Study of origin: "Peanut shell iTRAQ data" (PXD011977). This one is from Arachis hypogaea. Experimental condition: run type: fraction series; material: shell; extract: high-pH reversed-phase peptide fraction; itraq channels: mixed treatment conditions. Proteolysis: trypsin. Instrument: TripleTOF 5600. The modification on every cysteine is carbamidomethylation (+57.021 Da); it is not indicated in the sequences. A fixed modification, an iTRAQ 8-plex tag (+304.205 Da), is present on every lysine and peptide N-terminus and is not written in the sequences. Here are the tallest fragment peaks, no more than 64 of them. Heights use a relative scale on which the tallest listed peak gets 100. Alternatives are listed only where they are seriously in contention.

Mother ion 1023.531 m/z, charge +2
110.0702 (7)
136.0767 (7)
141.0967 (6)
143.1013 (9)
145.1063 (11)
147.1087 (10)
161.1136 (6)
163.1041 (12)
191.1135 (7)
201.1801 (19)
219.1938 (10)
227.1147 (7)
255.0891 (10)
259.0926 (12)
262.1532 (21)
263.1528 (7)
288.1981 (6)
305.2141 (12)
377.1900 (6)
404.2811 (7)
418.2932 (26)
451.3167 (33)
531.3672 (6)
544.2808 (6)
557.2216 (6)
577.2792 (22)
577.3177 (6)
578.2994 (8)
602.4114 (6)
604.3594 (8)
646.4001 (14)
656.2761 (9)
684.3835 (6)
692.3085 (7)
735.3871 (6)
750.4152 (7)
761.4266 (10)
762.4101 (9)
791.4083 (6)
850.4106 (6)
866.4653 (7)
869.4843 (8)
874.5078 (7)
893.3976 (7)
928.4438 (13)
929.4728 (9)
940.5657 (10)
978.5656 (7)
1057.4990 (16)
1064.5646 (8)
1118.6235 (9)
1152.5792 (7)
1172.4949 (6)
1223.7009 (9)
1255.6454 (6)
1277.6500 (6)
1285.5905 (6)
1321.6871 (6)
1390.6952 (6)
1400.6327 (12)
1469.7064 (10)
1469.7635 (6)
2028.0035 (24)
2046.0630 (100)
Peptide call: LIDDLDEHVDVTDSR, probability 0.99
Modifications: only the fixed ones | Matched intensity: 27% | Backbone bonds with an ion: 11 of 14 | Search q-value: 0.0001 | Organism: Arachis hypogaea | Observed mass: 2045.047 Da
Fragment assignments: {"110.0702": "imm. H", "262.1532": "y2", "418.2932": "b1", "531.3672": "b2", "577.2792": "y5", "646.4001": "b3", "692.3085": "y6", "735.3871": "b10++", "761.4266": "b4", "874.5078": "b5", "928.4438": "y8", "1057.4990": "y9", "1172.4949": "y10", "1255.6454": "b8", "1285.5905": "y11", "1400.6327": "y12", "1469.7635": "b10"}